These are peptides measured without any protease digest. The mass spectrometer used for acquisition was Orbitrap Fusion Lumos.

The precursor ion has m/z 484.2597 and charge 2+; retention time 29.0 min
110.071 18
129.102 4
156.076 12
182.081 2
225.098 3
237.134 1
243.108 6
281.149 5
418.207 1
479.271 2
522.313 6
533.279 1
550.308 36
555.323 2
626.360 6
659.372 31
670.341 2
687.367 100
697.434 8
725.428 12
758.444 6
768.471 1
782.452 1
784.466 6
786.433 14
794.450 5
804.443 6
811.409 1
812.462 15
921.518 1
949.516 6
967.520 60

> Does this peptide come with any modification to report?
Negative.

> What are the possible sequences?
RPGPAAHVY (0.99)

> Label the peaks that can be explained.
| m/z | ion |
|---|---|
| 110.071 | H immonium |
| 182.081 | y1 |
| 237.134 | b2-NH3 |
| 281.149 | y2 |
| 418.207 | y3 |
| 479.271 | b5 |
| 522.313 | a6 |
| 533.279 | b6-NH3 |
| 550.308 | b6 |
| 659.372 | a7 |
| 670.341 | b7-NH3 |
| 687.367 | b7 |
| 758.444 | a8 |
| 786.433 | b8 |
| 811.409 | y8 |

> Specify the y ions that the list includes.
y1, y2, y3 and y8.

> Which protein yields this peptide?
Eukaryotic translation initiation factor 4 gamma 1 (EIF4G1, Q04637, Homo sapiens), residues 73 to 81.

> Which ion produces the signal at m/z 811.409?
m/z 811.409 is identified as y8, representing the last 8 residues (PGPAAHVY), charge 1+.